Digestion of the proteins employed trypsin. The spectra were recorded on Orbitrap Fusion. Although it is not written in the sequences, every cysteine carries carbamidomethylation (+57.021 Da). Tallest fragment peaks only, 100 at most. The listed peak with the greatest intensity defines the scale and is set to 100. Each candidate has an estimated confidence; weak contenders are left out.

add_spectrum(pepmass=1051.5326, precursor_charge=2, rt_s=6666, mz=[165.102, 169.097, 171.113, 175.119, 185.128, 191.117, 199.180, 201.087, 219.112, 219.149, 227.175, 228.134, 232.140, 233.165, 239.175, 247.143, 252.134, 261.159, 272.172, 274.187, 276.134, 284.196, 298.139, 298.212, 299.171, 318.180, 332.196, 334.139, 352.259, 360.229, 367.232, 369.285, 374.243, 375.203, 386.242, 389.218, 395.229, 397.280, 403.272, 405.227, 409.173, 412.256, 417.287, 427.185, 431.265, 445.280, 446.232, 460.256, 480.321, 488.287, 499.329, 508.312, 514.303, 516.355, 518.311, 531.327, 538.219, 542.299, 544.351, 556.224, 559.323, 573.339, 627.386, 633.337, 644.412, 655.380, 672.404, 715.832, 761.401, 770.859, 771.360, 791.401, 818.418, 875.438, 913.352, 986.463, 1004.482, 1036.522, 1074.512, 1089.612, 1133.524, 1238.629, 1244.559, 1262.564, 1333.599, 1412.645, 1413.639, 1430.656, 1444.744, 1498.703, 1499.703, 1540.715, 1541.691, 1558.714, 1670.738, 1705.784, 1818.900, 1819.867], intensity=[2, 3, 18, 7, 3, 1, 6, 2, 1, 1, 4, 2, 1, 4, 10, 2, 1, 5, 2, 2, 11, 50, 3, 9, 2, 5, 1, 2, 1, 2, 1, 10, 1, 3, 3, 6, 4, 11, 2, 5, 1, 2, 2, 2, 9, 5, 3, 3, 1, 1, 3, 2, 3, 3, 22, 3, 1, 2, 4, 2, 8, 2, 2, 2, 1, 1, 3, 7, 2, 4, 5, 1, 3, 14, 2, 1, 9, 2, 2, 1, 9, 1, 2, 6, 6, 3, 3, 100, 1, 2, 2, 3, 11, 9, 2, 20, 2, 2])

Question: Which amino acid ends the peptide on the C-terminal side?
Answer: R (arginine).

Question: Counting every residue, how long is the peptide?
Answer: 20 residues long.

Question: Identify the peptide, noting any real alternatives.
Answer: VALIFQPAEEEGGGADIMVR
Confidence in the match: 99%
Close rivals: none found

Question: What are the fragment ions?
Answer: int PA 169.097 | b2 171.113 | y1 175.119 | int AL 185.128 | int LI-CO 199.180 | int AE 201.087 | int LI 227.175 | int IF-CO 233.165 | int IF 261.159 | y2 274.187 | int FQ 276.134 | b3 284.196 | int PAE 298.139 | int ALI 298.212 | a4 369.285 | int LIF 374.243 | int IFQ 389.218 | b4 397.280 | y3 405.227 | int PAEE 427.185 | int ALIF 445.280 | a5 516.355 | y4 518.311 | b5 544.351 | int PAEEE 556.224 | y5 633.337 | a6 644.412 | b6-NH3 655.380 | b6 672.404 | y14++ 715.832 | y7 761.401 | y15-H2O++ 770.859 | y15-H2O++ isotope 771.360 | y8 818.418 | y9 875.438 | y10-H2O 986.463 | y10 1004.482 | y11 1133.524 | y12-H2O 1244.559 | y12 1262.564 | y13 1333.599 | y14-H2O 1412.645 | y14-NH3 1413.639 | y14 1430.656 | y15-H2O 1540.715 | y15-NH3 1541.691 | y15 1558.714 | y16 1705.784

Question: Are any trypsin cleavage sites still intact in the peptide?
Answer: No missed cleavages.